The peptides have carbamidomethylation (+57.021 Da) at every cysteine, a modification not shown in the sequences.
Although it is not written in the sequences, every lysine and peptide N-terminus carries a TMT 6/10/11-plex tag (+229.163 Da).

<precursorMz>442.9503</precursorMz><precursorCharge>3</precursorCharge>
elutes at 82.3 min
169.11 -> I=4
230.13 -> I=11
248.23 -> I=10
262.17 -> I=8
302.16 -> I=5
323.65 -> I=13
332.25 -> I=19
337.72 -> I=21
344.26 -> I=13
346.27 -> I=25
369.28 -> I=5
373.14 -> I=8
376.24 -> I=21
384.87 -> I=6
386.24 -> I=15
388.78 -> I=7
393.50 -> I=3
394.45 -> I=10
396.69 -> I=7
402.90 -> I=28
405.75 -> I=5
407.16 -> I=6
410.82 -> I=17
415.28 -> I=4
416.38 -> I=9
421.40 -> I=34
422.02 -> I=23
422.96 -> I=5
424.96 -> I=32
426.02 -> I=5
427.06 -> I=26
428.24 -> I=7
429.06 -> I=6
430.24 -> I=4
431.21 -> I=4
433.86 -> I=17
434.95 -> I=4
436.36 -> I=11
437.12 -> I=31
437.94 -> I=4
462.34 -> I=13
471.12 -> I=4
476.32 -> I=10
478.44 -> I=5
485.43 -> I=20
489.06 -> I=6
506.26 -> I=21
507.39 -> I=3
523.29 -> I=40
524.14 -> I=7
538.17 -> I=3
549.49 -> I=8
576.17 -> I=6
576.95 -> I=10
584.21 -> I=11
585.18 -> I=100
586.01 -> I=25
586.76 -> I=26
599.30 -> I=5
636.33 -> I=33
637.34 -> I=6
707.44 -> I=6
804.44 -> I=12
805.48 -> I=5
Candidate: RHPALFK
Estimated confidence: 98%
Mods: only the fixed ones
Theoretical neutral mass: 1325.8338 Da
Precursor error: -3.5 ppm
Bonds covered: 4 of 6
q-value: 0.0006
From protein: Transitional endoplasmic reticulum ATPase (Vcp, P46462)
Precursor neutral mass: 1325.829 Da
Order not fixed by the main ion series: H2-P3, L5-F6
Explained peaks:
169.11 -> I=4 n/a
230.13 -> I=11 n/a
248.23 -> I=10 n/a
262.17 -> I=8 n/a
302.16 -> I=5 n/a
323.65 -> I=13 n/a
332.25 -> I=19 n/a
337.72 -> I=21 n/a
344.26 -> I=13 n/a
346.27 -> I=25 b4++
369.28 -> I=5 n/a
373.14 -> I=8 n/a
376.24 -> I=21 y1
384.87 -> I=6 n/a
386.24 -> I=15 b1
388.78 -> I=7 n/a
393.50 -> I=3 n/a
394.45 -> I=10 n/a
396.69 -> I=7 n/a
402.90 -> I=28 y5++ or b5++
405.75 -> I=5 n/a
407.16 -> I=6 n/a
410.82 -> I=17 n/a
415.28 -> I=4 n/a
416.38 -> I=9 n/a
421.40 -> I=34 n/a
422.02 -> I=23 n/a
422.96 -> I=5 n/a
424.96 -> I=32 n/a
426.02 -> I=5 n/a
427.06 -> I=26 n/a
428.24 -> I=7 n/a
429.06 -> I=6 n/a
430.24 -> I=4 n/a
431.21 -> I=4 n/a
433.86 -> I=17 n/a
434.95 -> I=4 n/a
436.36 -> I=11 n/a
437.12 -> I=31 parent-H2O+++
437.94 -> I=4 n/a
462.34 -> I=13 n/a
471.12 -> I=4 n/a
476.32 -> I=10 b6++
478.44 -> I=5 n/a
485.43 -> I=20 n/a
489.06 -> I=6 n/a
506.26 -> I=21 b2-NH3 or y2-NH3
507.39 -> I=3 n/a
523.29 -> I=40 y2 or b2
524.14 -> I=7 n/a
538.17 -> I=3 n/a
549.49 -> I=8 n/a
576.17 -> I=6 n/a
576.95 -> I=10 n/a
584.21 -> I=11 n/a
585.18 -> I=100 n/a
586.01 -> I=25 n/a
586.76 -> I=26 n/a
599.30 -> I=5 n/a
636.33 -> I=33 y3
637.34 -> I=6 y3 13C
707.44 -> I=6 y4
804.44 -> I=12 y5 or b5
805.48 -> I=5 n/a

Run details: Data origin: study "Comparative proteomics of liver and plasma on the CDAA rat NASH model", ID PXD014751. The sample analysed here came from Rattus norvegicus. Conditions of this sample: strain: Han Wistar (RjHan:WI); time: 12 weeks on diet; diet: CDAA and CSAA animals mixed in one TMT plex. Protease used: trypsin. Fragmentation was carried out by CID, with Orbitrap Fusion Lumos as the instrument. Fragments were measured at unit resolution, so match them within 0.5 m/z.